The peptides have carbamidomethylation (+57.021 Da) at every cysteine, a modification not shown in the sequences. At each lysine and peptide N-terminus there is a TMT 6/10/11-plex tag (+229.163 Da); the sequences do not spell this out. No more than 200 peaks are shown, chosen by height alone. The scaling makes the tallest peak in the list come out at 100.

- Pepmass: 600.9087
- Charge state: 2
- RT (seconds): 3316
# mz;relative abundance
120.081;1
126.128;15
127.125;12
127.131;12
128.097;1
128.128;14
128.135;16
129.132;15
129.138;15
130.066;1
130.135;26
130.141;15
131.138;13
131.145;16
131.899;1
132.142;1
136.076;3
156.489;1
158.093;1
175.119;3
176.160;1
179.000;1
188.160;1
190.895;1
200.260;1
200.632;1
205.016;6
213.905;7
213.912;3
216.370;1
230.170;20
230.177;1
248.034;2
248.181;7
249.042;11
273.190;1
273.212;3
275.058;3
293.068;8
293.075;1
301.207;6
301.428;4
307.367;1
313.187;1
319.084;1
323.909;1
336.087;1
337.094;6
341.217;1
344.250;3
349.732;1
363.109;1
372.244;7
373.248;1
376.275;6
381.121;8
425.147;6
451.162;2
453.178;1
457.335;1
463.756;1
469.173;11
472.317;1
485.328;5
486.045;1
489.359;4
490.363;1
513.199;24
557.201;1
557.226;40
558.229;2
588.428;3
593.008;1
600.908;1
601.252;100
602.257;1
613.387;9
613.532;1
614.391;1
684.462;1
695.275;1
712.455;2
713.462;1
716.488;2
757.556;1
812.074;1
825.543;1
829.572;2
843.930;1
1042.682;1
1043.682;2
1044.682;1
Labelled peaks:
mz,ion
376.275,y1
489.359,y2
588.428,y3
716.488,y4
829.572,y5
301.207,b1
372.244,b2
485.328,b3
613.387,b4
712.455,b5
825.543,b6
273.212,a1
344.250,a2
457.335,a3
684.462,a5
600.908,precursor(2+)
313.187,int. AIQ
341.217,int. IQV
230.170,cleaved tag
126.128,reporter ion
127.125,reporter ion
127.131,reporter ion
128.128,reporter ion
128.135,reporter ion
129.132,reporter ion
129.138,reporter ion
130.135,reporter ion
130.141,reporter ion
131.138,reporter ion
131.145,reporter ion
132.142,reporter ion iso1
373.248,b2 iso1
490.363,y2 iso1
614.391,b4 iso1
713.462,b5 iso1
Proposed sequence: AAIQVIK (99%)
PTMs: only the fixed ones
Error: +1.8 ppm
Protein's organism: Mus musculus
Residues the ladder does not order: none

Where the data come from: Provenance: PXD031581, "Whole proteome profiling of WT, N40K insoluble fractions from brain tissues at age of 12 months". Derived from Mus musculus. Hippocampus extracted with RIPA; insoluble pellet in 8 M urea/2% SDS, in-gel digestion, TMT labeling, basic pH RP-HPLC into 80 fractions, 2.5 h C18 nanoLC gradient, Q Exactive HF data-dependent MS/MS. Sample conditions: run type: fraction series; material: hippocampus; time: 12 months of age; extract: RIPA-insoluble fraction (8 M urea, 2% SDS); tmt mix: wild type and N40K transgenic; fraction: 25. Protein digestion was performed with trypsin. Fragment spectra were generated by HCD and measured on Q Exactive HF.